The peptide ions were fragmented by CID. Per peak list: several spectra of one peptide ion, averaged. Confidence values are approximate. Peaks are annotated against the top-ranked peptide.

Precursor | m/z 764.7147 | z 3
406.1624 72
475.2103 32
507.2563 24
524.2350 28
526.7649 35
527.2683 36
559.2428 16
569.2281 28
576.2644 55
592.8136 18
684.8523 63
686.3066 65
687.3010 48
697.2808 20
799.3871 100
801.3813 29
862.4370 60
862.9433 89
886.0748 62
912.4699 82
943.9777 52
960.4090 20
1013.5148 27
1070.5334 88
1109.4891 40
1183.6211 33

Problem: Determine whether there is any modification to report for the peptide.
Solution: None to report.

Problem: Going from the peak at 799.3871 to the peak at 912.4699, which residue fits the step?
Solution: The gap comes to 113.0828. The residue that fits is leucine or isoleucine (L/I), residue mass 113.0841.

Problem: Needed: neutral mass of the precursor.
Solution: 2291.122 Da [(m/z − 1.00728) × 3].

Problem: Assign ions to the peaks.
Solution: y3 406.1624, y4 569.2281, y5 697.2808, y9 1109.4891, b4 475.2103, b6 686.3066, b7 799.3871, b8 912.4699, b9 1013.5148, b10 1070.5334, b11 1183.6211, b6 M+1 687.3010

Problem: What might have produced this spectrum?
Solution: VPYDPNLITGIQGLNQYWSN
Match confidence: near certain, 99%
Alternatives: nothing close